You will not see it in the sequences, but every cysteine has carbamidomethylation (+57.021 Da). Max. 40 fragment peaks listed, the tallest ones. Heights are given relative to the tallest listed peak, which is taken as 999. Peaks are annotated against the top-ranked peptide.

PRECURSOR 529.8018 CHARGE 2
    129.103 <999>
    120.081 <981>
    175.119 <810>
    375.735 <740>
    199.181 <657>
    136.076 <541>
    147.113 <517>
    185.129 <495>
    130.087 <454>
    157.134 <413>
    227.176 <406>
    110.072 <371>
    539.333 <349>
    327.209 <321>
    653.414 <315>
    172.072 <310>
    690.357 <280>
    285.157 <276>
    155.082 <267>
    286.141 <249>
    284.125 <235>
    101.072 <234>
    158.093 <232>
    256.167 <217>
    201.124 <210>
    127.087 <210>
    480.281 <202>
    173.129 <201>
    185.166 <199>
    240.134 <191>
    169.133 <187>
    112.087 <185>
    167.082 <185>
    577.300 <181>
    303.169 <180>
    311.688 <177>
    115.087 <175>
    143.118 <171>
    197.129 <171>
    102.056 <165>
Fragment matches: 112.09 [imm R-NH3], 157.13 [a2], 158.09 [y1-NH3], 175.12 [y1], 185.13 [b2], 256.17 [b3], 690.36 [y6]
Peptide: LAALSTVNNR, probability 90%
Chemical formula: C44H79N15O15
Calculated mass: 1057.5880 Da
Matched intensity: 19%
Backbone bonds with an ion: 4 of 9
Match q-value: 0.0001
Protein's organism: Neurospora crassa
Neutral mass: 1057.589 Da

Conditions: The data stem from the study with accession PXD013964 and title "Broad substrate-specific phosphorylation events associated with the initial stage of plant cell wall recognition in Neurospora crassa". Source species: Neurospora crassa. Protease: trypsin. The measurements were made on Q Exactive.